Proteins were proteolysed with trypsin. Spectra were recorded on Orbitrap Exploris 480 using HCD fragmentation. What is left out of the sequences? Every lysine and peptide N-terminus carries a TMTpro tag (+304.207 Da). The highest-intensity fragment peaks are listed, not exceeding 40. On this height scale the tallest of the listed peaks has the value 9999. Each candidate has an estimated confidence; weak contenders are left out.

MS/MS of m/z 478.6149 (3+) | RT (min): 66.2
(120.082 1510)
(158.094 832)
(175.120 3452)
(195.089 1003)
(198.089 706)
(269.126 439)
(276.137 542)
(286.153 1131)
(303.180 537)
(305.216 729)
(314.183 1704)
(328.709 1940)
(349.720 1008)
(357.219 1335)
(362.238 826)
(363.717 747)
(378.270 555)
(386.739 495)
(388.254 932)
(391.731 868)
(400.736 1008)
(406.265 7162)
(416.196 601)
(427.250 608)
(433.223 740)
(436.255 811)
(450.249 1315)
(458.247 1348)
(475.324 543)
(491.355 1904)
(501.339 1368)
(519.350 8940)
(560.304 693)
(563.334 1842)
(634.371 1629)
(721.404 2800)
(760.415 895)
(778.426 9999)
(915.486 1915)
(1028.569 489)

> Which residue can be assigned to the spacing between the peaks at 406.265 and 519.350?
The gap equals 113.085 and corresponds to leucine or isoleucine (L/I), which has a residue mass of 113.084.

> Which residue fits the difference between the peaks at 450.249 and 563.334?
The spacing of 113.085 matches leucine or isoleucine (L/I), whose residue mass is 113.084.

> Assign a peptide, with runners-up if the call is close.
{"TLHGSALFQR": "very strong, 99%"}

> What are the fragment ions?
imm F (120.082), y1-NH3 (158.094), y1 (175.120), HG internal (195.089), FQ internal (276.137), y2-NH3 (286.153), y2 (303.180), tag ion (305.216), b3 2+ (328.709), b4 2+ (357.219), a1 (378.270), b5-H2O 2+ (391.731), b5 2+ (400.736), b1 (406.265), b6-H2O 2+ (427.250), y3-NH3 (433.223), b6 2+ (436.255), y3 (450.249), y8 2+ (458.247), a2 (491.355), b2-H2O (501.339), b2 (519.350), y4 (563.334), y5 (634.371), y6 (721.404), y7-H2O (760.415), y7 (778.426), y8 (915.486), y9 (1028.569)

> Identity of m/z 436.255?
m/z 436.255, ion b6 2+, the first 6 residues (TLHGSA), charge 2+.

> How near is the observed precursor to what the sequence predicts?
The m/z calculates to 478.6110, so the error is +8.2 ppm.

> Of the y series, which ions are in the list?
y1, y2, y3, y4, y5, y6, y7, y8 and y9.